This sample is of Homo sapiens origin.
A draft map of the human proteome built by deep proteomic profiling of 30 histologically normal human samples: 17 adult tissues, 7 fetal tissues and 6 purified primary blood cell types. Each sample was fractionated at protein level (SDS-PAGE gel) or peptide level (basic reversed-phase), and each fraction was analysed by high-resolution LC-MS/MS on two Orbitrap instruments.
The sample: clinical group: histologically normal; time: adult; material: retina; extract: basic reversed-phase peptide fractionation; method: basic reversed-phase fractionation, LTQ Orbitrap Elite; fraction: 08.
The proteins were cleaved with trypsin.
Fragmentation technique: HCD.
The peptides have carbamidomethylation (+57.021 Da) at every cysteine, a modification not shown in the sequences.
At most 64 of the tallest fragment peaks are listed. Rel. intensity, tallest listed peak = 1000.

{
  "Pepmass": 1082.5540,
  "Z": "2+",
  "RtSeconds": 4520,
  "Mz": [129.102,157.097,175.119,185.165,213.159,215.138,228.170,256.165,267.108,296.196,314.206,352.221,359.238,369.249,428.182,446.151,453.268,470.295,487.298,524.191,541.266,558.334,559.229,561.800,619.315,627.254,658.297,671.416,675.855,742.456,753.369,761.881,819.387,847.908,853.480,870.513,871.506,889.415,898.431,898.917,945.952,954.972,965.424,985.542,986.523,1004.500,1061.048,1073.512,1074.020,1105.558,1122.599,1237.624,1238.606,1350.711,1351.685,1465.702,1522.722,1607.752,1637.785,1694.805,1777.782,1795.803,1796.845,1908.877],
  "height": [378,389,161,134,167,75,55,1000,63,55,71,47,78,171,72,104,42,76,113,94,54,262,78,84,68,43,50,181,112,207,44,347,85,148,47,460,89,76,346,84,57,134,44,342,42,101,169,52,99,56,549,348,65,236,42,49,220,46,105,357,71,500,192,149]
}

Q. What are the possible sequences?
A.
1. (carb)-IVITGDGDIDHDQALAQAIR (firm)

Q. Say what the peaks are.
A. y1 (175.119); y3 (359.238); y4 (487.298); y5 (558.334); y6 (671.416); y7 (742.456); y8 (870.513); y9 (985.542); y10 (1122.599); y10^2 (561.800); y11 (1237.624); y11^2 (619.315); y12 (1350.711); y12^2 (675.855); y14^2 (761.881); y15 (1637.785); y16 (1694.805); y16^2 (847.908); y17^2 (898.431); y18^2 (954.972); y19^2 (1004.500); b1 (157.097); b2 (256.165); b3 (369.249); b4 (470.295); y8-NH3 (853.480); y14-NH3^2 (753.369); a1 (129.102); a2 (228.170); internal VI-CO (185.165); internal VI (213.159); internal IT (215.138); internal VIT-H2O (296.196); internal VIT (314.206)

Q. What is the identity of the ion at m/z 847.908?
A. m/z 847.908 represents y16^2, namely the last 16 residues (GDGDIDHDQALAQAIR), charge 2+.

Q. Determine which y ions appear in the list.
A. y1, y3, y4, y5, y6, y7, y8, y9, y10, y11, y12, y14, y15, y16, y17, y18 and y19.